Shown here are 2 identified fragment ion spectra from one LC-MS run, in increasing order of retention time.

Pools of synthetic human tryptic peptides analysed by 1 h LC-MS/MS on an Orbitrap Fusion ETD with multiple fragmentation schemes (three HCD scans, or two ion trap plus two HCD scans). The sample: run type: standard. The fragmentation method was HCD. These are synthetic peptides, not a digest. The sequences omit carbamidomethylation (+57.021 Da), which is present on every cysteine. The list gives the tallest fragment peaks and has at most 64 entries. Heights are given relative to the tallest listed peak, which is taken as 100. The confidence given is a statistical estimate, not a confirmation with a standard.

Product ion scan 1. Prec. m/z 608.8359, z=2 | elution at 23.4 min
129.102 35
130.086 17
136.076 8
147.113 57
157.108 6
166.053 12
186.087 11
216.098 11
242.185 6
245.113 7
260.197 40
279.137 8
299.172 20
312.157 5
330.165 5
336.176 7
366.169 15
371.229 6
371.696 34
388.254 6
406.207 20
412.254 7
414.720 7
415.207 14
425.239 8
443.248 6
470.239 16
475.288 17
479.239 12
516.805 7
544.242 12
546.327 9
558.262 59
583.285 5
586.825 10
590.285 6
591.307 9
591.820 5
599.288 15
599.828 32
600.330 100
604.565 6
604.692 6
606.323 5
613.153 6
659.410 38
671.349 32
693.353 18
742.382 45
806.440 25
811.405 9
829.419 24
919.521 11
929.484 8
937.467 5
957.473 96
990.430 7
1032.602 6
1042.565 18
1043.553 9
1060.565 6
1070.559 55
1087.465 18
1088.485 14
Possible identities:
- RNATDIASQIK	confident
Modifications: none
Residues the ladder does not order: N2-D5
Peak identities: 147.11 [y1], 260.20 [y2], 388.25 [y3], 475.29 [y4], 546.33 [y5], 659.41 [y6], 1060.57 [y10], 558.26 [b5], 671.35 [b6], 336.18 [b6(2+)], 742.38 [b7], 371.70 [b7(2+)], 829.42 [b8], 415.21 [b8(2+)], 957.47 [b9], 479.24 [b9(2+)], 1070.56 [b10], 129.10 [y1-H2O], 130.09 [y1-NH3], 242.19 [y2-H2O], 371.23 [y3-NH3], 929.48 [y9-NH3], 1042.57 [y10-H2O], 811.41 [b8-H2O], 406.21 [b8-H2O(2+)], 470.24 [b9-H2O(2+)], 599.83 [parent-H2O(2+)], 600.33 [parent-NH3(2+)], 186.09 [int NA], 216.10 [int SQ], 312.16 [int TDI-H2O], 330.17 [int TDI]

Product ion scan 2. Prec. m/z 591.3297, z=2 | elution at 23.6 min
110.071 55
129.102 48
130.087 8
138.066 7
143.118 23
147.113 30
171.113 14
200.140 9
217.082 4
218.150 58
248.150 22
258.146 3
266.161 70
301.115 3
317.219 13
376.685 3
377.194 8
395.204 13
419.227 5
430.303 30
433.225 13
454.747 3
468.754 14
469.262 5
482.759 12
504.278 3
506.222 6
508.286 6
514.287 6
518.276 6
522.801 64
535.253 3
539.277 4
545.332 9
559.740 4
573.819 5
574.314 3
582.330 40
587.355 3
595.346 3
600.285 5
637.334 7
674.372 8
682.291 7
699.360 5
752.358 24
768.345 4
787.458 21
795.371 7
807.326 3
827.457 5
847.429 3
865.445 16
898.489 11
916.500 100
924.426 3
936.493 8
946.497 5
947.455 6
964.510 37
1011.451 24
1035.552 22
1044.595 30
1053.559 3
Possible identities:
- HKELEDLVAK	confident
Modifications: none
Residues the ladder does not order: none
Peak identities: 147.11 [y1], 218.15 [y2], 317.22 [y3], 430.30 [y4], 545.33 [y5], 674.37 [y6], 787.46 [y7], 916.50 [y8], 1044.60 [y9], 522.80 [y9(2+)], 266.16 [b2], 395.20 [b3], 508.29 [b4], 637.33 [b5], 752.36 [b6], 376.69 [b6(2+)], 865.45 [b7], 433.23 [b7(2+)], 964.51 [b8], 482.76 [b8(2+)], 1035.55 [b9], 518.28 [b9(2+)], 129.10 [y1-H2O], 130.09 [y1-NH3], 200.14 [y2-H2O], 898.49 [y8-H2O], 514.29 [y9-NH3(2+)], 248.15 [b2-H2O], 377.19 [b3-H2O], 847.43 [b7-H2O], 946.50 [b8-H2O], 582.33 [parent-H2O(2+)], 143.12 [int VA-CO], 171.11 [int VA], 258.15 [int KE], 110.07 [imm H]